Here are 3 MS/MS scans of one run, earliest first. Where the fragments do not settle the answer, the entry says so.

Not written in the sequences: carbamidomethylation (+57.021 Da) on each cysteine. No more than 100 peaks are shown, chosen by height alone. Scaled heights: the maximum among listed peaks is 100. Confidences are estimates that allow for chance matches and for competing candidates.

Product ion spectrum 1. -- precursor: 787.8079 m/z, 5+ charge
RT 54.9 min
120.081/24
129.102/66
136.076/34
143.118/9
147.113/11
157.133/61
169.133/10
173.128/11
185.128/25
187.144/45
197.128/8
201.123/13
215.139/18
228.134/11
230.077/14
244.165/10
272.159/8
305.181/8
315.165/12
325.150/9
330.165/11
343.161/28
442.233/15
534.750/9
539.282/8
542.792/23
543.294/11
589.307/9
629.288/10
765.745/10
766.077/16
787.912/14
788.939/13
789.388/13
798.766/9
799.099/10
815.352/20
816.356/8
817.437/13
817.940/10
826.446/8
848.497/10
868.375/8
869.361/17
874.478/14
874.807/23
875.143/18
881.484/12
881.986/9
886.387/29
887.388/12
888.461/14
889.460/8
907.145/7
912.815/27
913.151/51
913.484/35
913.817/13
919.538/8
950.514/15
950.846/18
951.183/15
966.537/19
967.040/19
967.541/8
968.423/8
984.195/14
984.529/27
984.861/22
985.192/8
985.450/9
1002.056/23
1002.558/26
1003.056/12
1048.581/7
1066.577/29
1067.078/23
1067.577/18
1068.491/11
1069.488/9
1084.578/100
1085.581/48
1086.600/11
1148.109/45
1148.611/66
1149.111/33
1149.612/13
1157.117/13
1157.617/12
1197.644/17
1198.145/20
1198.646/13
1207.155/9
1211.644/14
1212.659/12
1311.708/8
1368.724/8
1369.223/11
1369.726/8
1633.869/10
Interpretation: AISNNEADAVTLDGGLVYEAGLKPN[Ammonia-loss]NLKPVVAEFHGTK
Chance of being right: 0.35
Could also be: AISNNEADAVTLDGGLVYEAGLKPNN[Ammonia-loss]LKPVVAEFHGTK (confidence 0.35)
Localization is not certain.
Peak labels, assuming the first: 120.081 Imm-F, 129.102 y(1)-H2O, 136.076 Imm-Y, 147.113 y(1), 157.133 a(2), 169.133 internal-PV-CO, 173.128 internal-IS-CO, 185.128 b(2), 187.144 internal-TL-CO, 197.128 internal-PV, 201.123 internal-IS, 215.139 internal-TL, 228.134 internal-NL, 230.077 internal-DGG, 244.165 a(3), 272.159 b(3), 305.181 y(3), 315.165 internal-ISN, 325.150 internal-N[Ammonia-loss]NL, 330.165 internal-TLD, 343.161 internal-LDGG, 542.792 y(10) 2+, 543.294 y(10) 2+ 13C, 589.307 y(5), 629.288 b(6), 765.745 y(21) 3+, 766.077 y(21) 3+ 13C, 798.766 y(22) 3+, 799.099 y(22) 3+ 13C, 815.352 b(8), 816.356 b(8) 13C, 817.437 y(15) 2+, 817.940 y(15) 2+ 13C, 868.375 b(9)-H2O, 869.361 b(9)-NH3, 874.478 y(25) 3+, 874.807 y(25) 3+ 13C, 875.143 y(25) 3+ 13C2, 881.484 y(16) 2+, 881.986 y(16) 2+ 13C, 886.387 b(9), 887.388 b(9) 13C, 888.461 y(8), 889.460 y(8) 13C, 912.815 y(26) 3+, 913.151 y(26) 3+ 13C, 913.484 y(26) 3+ 13C2, 913.817 y(26) 3+ 13C3, 950.514 y(27) 3+, 950.846 y(27) 3+ 13C, 951.183 y(27) 3+ 13C2, 966.537 y(18) 2+, 967.040 y(18) 2+ 13C, 967.541 y(18) 2+ 13C2, 968.423 b(10)-NH3, 984.195 y(28) 3+, 984.529 y(28) 3+ 13C, 984.861 y(28) 3+ 13C2, 985.192 y(28) 3+ 13C3, 985.450 b(10), 1002.056 y(19) 2+, 1002.558 y(19) 2+ 13C, 1003.056 y(19) 2+ 13C2, 1066.577 y(20) 2+, 1067.078 y(20) 2+ 13C, 1067.577 y(20) 2+ 13C2, 1068.491 b(11)-H2O, 1069.488 b(11)-H2O 13C, 1084.578 y(10), 1085.581 y(10) 13C, 1148.109 y(21) 2+, 1148.611 y(21) 2+ 13C, 1149.111 y(21) 2+ 13C2, 1149.612 y(21) 2+ 13C3, 1197.644 y(22) 2+, 1198.145 y(22) 2+ 13C, 1198.646 y(22) 2+ 13C2, 1368.724 y(26) 2+, 1369.223 y(26) 2+ 13C, 1369.726 y(26) 2+ 13C2, 1633.869 y(15)

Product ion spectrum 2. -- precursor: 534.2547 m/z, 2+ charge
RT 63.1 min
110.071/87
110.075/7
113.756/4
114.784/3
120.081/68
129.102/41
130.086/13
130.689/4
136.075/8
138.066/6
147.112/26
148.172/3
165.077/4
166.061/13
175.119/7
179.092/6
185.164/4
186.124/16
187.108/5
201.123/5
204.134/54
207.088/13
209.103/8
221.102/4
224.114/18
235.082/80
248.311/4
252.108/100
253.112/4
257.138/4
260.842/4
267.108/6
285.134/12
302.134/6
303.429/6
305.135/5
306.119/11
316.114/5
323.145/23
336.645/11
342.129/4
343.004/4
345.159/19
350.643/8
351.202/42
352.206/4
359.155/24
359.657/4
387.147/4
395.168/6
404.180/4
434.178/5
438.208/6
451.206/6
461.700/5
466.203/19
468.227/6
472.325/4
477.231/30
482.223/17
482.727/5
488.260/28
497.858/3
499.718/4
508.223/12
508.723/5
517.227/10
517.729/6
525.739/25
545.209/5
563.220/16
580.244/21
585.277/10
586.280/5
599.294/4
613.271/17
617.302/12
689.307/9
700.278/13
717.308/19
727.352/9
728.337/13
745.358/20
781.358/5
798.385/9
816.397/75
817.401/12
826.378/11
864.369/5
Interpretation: NHAQEHFGK
Chance of being right: 0.99
Peak labels: 110.071 Imm-H, 120.081 Imm-F, 129.102 y(1)-H2O, 130.086 y(1)-NH3, 147.112 y(1), 186.124 y(2)-H2O, 187.108 y(2)-NH3, 204.134 y(2), 209.103 internal-HA, 224.114 a(2), 235.082 b(2)-NH3, 252.108 b(2), 253.112 b(2) 13C, 257.138 internal-HF-CO, 267.108 internal-EH, 285.134 internal-HF, 305.135 b(3)-H2O, 306.119 b(3)-NH3, 323.145 b(3), 350.643 b(6)-NH3 2+, 351.202 y(3), 352.206 y(3) 13C, 359.155 b(6) 2+, 359.657 b(6) 2+ 13C, 395.168 internal-QEH, 434.178 b(4)-NH3, 451.206 b(4), 466.203 internal-HAQE, 468.227 y(8)-H2O 2+, 477.231 y(8) 2+, 488.260 y(4), 525.739 parent-NH3 2+, 563.220 b(5)-NH3, 580.244 b(5), 599.294 y(5)-H2O, 617.302 y(5), 689.307 a(6), 700.278 b(6)-NH3, 717.308 b(6), 727.352 y(6)-H2O, 728.337 y(6)-NH3, 745.358 y(6), 798.385 y(7)-H2O, 816.397 y(7), 817.401 y(7) 13C, 864.369 b(7)

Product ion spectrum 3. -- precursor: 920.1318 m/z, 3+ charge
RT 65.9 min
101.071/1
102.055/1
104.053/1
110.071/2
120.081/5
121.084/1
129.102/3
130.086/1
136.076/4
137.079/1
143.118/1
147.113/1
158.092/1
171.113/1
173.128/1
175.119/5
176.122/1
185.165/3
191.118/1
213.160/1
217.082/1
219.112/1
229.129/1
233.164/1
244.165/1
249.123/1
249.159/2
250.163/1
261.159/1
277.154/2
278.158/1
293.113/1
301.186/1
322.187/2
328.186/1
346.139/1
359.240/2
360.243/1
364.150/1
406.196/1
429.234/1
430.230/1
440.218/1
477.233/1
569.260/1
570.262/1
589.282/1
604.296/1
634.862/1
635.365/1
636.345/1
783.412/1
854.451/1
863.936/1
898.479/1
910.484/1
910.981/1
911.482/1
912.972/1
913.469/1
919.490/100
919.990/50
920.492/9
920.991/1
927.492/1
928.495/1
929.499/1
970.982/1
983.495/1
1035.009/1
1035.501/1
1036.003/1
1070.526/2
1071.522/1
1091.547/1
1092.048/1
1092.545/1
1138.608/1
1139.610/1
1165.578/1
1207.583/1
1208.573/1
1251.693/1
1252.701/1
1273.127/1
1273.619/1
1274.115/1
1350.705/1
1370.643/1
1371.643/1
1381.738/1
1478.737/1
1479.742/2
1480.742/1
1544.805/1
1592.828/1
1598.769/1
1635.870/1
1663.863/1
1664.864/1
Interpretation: LVDTFLEDVKN[Deamidated]LYHSEAFSINFR
Chance of being right: 0.85
Peak labels: 102.055 Imm-E, 110.071 Imm-H, 120.081 Imm-F, 121.084 Imm-F 13C, 136.076 Imm-Y, 137.079 Imm-Y 13C, 158.092 y(1)-NH3, 175.119 y(1), 176.122 y(1) 13C, 185.165 a(2), 191.118 internal-AF-CO, 213.160 b(2), 217.082 internal-DT, 219.112 internal-AF, 233.164 internal-FL-CO, 249.123 internal-TF, 249.159 internal-LY-CO, 250.163 internal-LY-CO 13C, 261.159 internal-FL, 277.154 internal-LY, 278.158 internal-LY 13C, 322.187 y(2), 328.186 b(3), 346.139 internal-DTF-H2O, 364.150 internal-DTF, 429.234 b(4), 477.233 internal-DTFL, 604.296 y(10) 2+, 636.345 y(5), 783.412 y(6), 854.451 y(7), 863.936 y(14) 2+, 970.982 y(16) 2+, 983.495 y(8), 1035.501 y(17) 2+, 1036.003 y(17) 2+ 13C, 1070.526 y(9), 1071.522 y(9) 13C, 1092.048 y(18) 2+, 1092.545 y(18) 2+ 13C, 1165.578 y(19) 2+, 1207.583 y(10), 1370.643 y(11), 1371.643 y(11) 13C, 1598.769 y(13)

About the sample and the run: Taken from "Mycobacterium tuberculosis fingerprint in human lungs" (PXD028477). The study's record names Homo sapiens and Mycobacterium tuberculosis H37Rv. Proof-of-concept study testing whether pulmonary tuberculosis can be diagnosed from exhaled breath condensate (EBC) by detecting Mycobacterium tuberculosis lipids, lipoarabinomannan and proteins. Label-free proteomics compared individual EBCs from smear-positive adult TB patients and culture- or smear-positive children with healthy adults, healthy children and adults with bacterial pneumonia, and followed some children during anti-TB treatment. Experimental condition: material: exhaled breath condensate; extract: total protein, trypsin digest. Digestion of the proteins employed trypsin. The data come from Q Exactive HF-X.